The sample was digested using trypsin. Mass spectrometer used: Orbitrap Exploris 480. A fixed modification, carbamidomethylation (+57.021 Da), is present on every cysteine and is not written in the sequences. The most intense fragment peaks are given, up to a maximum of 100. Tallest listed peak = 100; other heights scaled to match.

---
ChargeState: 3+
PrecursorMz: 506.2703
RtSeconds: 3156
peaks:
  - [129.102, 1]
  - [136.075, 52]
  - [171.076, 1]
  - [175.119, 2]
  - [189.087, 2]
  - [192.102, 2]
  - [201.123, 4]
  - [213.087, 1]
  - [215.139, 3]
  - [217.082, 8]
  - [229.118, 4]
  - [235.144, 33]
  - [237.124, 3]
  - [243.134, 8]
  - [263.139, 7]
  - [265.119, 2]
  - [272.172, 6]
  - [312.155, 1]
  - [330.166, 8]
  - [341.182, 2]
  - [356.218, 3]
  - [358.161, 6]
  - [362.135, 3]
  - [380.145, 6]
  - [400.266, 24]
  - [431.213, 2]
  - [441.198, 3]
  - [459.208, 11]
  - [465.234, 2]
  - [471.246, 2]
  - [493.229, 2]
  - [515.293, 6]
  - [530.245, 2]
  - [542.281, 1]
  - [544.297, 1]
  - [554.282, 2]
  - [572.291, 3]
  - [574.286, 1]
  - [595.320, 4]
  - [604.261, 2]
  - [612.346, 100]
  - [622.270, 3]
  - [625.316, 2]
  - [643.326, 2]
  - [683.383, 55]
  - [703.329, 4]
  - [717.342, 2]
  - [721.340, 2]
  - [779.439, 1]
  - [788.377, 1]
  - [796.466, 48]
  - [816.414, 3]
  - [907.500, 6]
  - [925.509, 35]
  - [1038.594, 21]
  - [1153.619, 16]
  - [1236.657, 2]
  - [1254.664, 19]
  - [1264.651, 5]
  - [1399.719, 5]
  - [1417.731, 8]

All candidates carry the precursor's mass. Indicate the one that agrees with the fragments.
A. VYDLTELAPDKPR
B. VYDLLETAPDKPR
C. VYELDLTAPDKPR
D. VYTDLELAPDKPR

Option D. Series b and y, matched ions: 12 for A, 9 for B, 9 for C and 14 for D.

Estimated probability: 99%
Assignments:
y1 175.119
y2 272.172
y3 400.266
y4 515.293
y5 612.346
y6 683.383
y7 796.466
y8 925.509
y9 1038.594
y10 1153.619
y11 1254.664
y12 1417.731
b2 263.139
b6 721.340
y5-NH3 595.320
y7-NH3 779.439
y8-H2O 907.500
y11-H2O 1236.657
y12-H2O 1399.719
b5-H2O 574.286
b6-H2O 703.329
b7-H2O 816.414
a2 235.144
TD-CO internal 189.087
DL-CO internal 201.123
PD internal 213.087
LE-CO internal 215.139
TD internal 217.082
DL internal 229.118
YT-CO internal 237.124
LE internal 243.134
YT internal 265.119
TDL-H2O internal 312.155
TDL internal 330.166
PDK internal 341.182
LEL internal 356.218
DLE internal 358.161
YTD-H2O internal 362.135
YTD internal 380.145
TDLE internal 459.208
DLEL internal 471.246
YTDL internal 493.229
imm(Y) 136.075